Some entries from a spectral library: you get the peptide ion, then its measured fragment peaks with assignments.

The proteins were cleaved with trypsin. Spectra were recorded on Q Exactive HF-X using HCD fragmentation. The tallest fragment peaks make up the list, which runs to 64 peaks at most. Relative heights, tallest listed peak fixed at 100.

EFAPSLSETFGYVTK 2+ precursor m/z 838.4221
x=120.083 y=45 "immonium F"
x=129.104 y=23 "y1-H2O"
x=130.088 y=11 "y1-NH3"
x=136.078 y=30 "immonium Y"
x=147.115 y=41 "y1"
x=157.099 y=22 "PS-CO internal"
x=167.084 y=22 "PS-H2O internal"
x=183.152 y=14
x=185.095 y=36 "PS internal"
x=199.110 y=14
x=211.147 y=12
x=212.106 y=11
x=227.106 y=27
x=228.138 y=54
x=231.116 y=15
x=242.153 y=13
x=248.164 y=24 "y2"
x=249.127 y=59 "a2"
x=259.112 y=21 "b2-H2O"
x=276.137 y=14
x=277.122 y=64 "b2"
x=280.169 y=18 "PSL-H2O internal"
x=298.180 y=13 "PSL internal"
x=302.154 y=13
x=330.148 y=12 "b3-H2O"
x=341.224 y=28
x=347.234 y=16 "y3"
x=348.160 y=13 "b3"
x=357.255 y=92
x=391.166 y=22
x=496.227 y=10
x=561.324 y=20
x=567.321 y=19 "y5"
x=592.302 y=11
x=597.338 y=11
x=655.844 y=11 "y12-H2O^2"
x=664.850 y=100 "y12^2"
x=680.445 y=21
x=700.370 y=16 "y13^2"
x=714.392 y=18 "y6"
x=797.449 y=12
x=802.496 y=12
x=815.440 y=26 "y7"
x=849.379 y=13
x=908.598 y=20
x=924.519 y=11
x=944.486 y=22 "y8"
x=981.523 y=21
x=982.498 y=15
x=1031.519 y=73 "y9"
x=1036.694 y=15
x=1100.658 y=16
x=1121.635 y=36
x=1135.764 y=10
x=1144.603 y=25 "y10"
x=1171.696 y=17
x=1231.638 y=31 "y11"
x=1238.604 y=24
x=1320.782 y=24
x=1328.693 y=72 "y12"
x=1337.673 y=14
x=1347.736 y=14
x=1399.760 y=15
x=1450.765 y=11
Match probability: 90%

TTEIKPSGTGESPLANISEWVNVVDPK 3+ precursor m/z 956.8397
x=129.104 y=30 "y1-H2O"
x=133.088 y=7
x=147.115 y=6 "y1"
x=159.094 y=7 "immonium W"
x=175.110 y=6 "a2"
x=183.152 y=9 "PL-CO internal"
x=185.095 y=8 "b2-H2O"
x=186.090 y=5 "AN internal"
x=200.142 y=9 "NI-CO internal"
x=203.105 y=10 "b2"
x=211.147 y=9 "PL internal"
x=214.122 y=5 "VN internal"
x=226.158 y=9 "y2-H2O"
x=228.137 y=6 "NI internal"
x=242.189 y=8 "IK internal"
x=244.169 y=100 "y2"
x=282.186 y=9 "PLA internal"
x=314.139 y=13 "b3-H2O"
x=332.149 y=25 "b3"
x=359.197 y=30 "y3"
x=396.229 y=15 "PLAN internal"
x=417.241 y=6 "a4"
x=428.220 y=5 "NVVD internal"
x=445.235 y=18 "b4"
x=458.267 y=12 "y4"
x=509.316 y=6 "PLANI internal"
x=529.231 y=6 "PSGTGE internal"
x=557.336 y=5 "y5"
x=585.794 y=8 "b12-H2O^2"
x=594.802 y=6 "b12^2"
x=616.268 y=7
x=629.332 y=8
x=634.324 y=6 "b13-H2O^2"
x=643.325 y=8 "b13^2"
x=657.332 y=5
x=671.381 y=26 "y6"
x=713.375 y=9
x=715.351 y=9
x=726.375 y=6 "b15-H2O^2"
x=735.386 y=6 "b15^2"
x=735.886 y=7 "y13^2"
x=744.364 y=11
x=770.450 y=21 "y7"
x=783.902 y=6 "b16-NH3^2"
x=792.410 y=9 "b16^2"
x=826.407 y=5
x=840.445 y=5 "b17-NH3^2"
x=840.960 y=9 "y15^2"
x=841.462 y=10 "y15^2 13C"
x=848.952 y=15 "b17^2"
x=929.447 y=10
x=958.534 y=5
x=1011.488 y=5
x=1085.574 y=15 "y9"
x=1101.558 y=10 "b11"
x=1124.576 y=6
x=1170.583 y=10 "b12-H2O"
x=1172.609 y=64 "y10"
x=1188.591 y=27 "b12"
x=1285.695 y=10 "y11"
x=1399.737 y=17 "y12"
x=1469.768 y=5 "b15"
x=1470.768 y=11 "y13"
x=1584.821 y=5
Match probability: 99%